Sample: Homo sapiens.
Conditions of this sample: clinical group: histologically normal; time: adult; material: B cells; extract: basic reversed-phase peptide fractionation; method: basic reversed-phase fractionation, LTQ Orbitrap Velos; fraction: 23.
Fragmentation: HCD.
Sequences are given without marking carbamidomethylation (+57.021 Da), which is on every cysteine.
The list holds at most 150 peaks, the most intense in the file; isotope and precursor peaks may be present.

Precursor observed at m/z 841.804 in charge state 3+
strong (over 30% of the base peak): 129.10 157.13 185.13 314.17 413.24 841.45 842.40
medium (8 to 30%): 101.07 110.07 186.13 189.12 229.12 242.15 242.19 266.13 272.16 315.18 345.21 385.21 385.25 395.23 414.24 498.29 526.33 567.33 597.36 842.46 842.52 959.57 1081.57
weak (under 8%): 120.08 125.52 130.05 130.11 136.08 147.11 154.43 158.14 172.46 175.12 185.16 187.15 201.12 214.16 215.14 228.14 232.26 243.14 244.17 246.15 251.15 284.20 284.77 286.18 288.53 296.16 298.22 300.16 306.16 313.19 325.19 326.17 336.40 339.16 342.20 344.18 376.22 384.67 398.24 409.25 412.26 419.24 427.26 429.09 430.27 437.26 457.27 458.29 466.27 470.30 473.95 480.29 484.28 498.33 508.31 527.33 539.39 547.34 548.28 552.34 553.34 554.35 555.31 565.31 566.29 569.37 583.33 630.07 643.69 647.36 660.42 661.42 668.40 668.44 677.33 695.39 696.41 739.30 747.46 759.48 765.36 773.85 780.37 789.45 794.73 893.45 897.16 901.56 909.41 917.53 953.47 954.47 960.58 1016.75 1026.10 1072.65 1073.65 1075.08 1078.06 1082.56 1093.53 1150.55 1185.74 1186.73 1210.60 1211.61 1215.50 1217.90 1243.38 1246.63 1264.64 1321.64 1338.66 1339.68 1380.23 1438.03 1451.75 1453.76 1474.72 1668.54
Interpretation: ALEVIKPAHILQEKEEQHQLAV
Probability correct: 99%
Next best: nothing close
Modifications: none
Calculated monoisotopic mass: 2522.3857 Da
Cleavages seen: 13 of 21
Organism: Homo sapiens
Neutral mass: 2522.390 Da
Marked peaks: immonium Q at 101.07, immonium H at 110.07, a_2 at 157.13, a_2 isotope at 158.14, b_2 at 185.13, b_2 isotope at 186.13, y_2 at 189.12, int EV-CO at 201.12, int LQ-CO at 214.16, int LE-CO at 215.14, int EV at 229.12, int LQ at 242.15, int IK at 242.19, int LE at 243.14, int HI at 251.15, int QH at 266.13, y_3-H2O at 284.20, a_3 at 286.18, b_3-H2O at 296.16, int PAH at 306.16, int QLA at 313.19, b_3 at 314.17, b_3 isotope at 315.18, int LEV at 342.20, a_4 at 385.25, b_4-H2O at 395.23, y_4-H2O at 412.26, b_4 at 413.24, b_4 isotope at 414.24, int PAHI at 419.24, y_4 at 430.27, int EVIK at 470.30, b_9 2+ at 480.29, int ILQE at 484.28, a_5 at 498.33, b_5-H2O at 508.31, b_5 at 526.33, b_5 isotope at 527.33, y_5 at 567.33, y_6 at 695.39, y_8 at 953.47, y_8 isotope at 954.47, b_9 at 959.57, b_9 isotope at 960.58, b_10 at 1072.65, b_10 isotope at 1073.65, y_9 at 1081.57, y_9 isotope at 1082.56, b_11 at 1185.74, y_11-NH3 at 1321.64, y_11 at 1338.66, y_12 at 1451.75